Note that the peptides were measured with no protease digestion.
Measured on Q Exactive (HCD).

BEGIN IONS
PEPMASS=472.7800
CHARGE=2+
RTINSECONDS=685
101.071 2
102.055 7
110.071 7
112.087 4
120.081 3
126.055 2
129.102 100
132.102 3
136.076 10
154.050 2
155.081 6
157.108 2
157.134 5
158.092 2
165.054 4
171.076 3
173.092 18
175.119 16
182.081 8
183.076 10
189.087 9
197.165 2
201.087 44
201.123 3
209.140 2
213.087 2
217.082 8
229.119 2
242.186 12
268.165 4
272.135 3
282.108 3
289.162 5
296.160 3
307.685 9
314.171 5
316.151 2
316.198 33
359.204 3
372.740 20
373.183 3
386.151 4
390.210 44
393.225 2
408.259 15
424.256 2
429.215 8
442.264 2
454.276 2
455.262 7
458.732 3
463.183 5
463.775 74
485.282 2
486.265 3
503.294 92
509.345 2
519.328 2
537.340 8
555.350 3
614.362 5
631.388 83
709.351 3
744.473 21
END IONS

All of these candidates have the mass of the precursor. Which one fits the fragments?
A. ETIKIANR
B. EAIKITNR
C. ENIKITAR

B fits best. The b and y ions that match come to 3 for A, 13 for B and 2 for C.

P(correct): 99%
Labelled peaks: y1 at 175.119 | y2 at 289.162 | y3 at 390.210 | y4 at 503.294 | y5 at 631.388 | y5++ at 316.198 | y6 at 744.473 | y6++ at 372.740 | y7++ at 408.259 | b2 at 201.087 | b3 at 314.171 | b4 at 442.264 | b5 at 555.350 | y1-H2O at 157.108 | y1-NH3 at 158.092 | y2-NH3 at 272.135 | y3-NH3 at 373.183 | y4-H2O at 485.282 | y4-NH3 at 486.265 | y5-NH3 at 614.362 | y5-NH3++ at 307.685 | b2-H2O at 183.076 | b3-H2O at 296.160 | b4-H2O at 424.256 | b5-H2O at 537.340 | a1 at 102.055 | a2 at 173.092 | precursor-H2O++ at 463.775 | int IK at 242.186 | imm R-NH3 at 112.087